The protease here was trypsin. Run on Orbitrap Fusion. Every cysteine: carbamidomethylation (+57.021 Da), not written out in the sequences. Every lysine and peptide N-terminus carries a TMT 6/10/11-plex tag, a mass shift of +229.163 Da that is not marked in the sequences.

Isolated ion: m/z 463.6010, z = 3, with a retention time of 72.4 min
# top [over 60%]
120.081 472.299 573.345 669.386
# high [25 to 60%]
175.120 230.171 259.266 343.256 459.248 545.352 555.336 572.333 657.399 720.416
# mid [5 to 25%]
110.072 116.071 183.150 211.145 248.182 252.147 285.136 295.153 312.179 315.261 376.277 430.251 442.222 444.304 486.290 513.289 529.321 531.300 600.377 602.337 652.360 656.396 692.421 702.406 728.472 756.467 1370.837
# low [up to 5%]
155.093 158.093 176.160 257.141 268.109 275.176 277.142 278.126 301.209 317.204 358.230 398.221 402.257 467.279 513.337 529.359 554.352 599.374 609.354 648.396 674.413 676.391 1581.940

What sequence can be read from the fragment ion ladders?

A precursor at m/z 463.6010 with charge 3+ means a neutral mass of 1387.781 Da.

y ladder, starting at 19.018 for water plus a proton, read from the C-terminus:
y1 175.120: +156.102 = R
y2 312.179: +137.059 = H
y3 459.248: +147.069 = F
y4 572.333: +113.085 = L/I
y5 669.386: +97.053 = P
Beyond the last y ion, up to the whole peptide (MH+): 719.40 = residues not identified by this step

b ladder, read from the N-terminal end, beginning with a proton (1.007):
b1 343.256: +342.249 = L/I with the terminal +229.16
b2 472.299: +129.043 = E
b3 573.345: +101.046 = T
b4 720.416: +147.071 = F

The sequence assigned to this spectrum is IETFPLFHR, and its computed mass is 1387.782 Da. Note that the steps do not separate L from I.

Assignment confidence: 99%
Identified fragments: 110.072 is immonium H | 120.081 is immonium F | 158.093 is y1-NH3 | 175.120 is y1 | 183.150 is internal PL-CO | 211.145 is internal PL | 230.171 is cleaved tag | 257.141 is internal FH-CO | 285.136 is internal FH | 295.153 is y2-NH3 | 312.179 is y2 | 315.261 is a1 | 343.256 is b1 | 398.221 is internal LFH | 442.222 is y3-NH3 | 444.304 is a2 | 459.248 is y3 | 472.299 is b2 | 545.352 is a3 | 555.336 is b3-H2O | 572.333 is y4 | 573.345 is b3 | 652.360 is y5-NH3 | 669.386 is y5 | 692.421 is a4 | 702.406 is b4-H2O | 720.416 is b4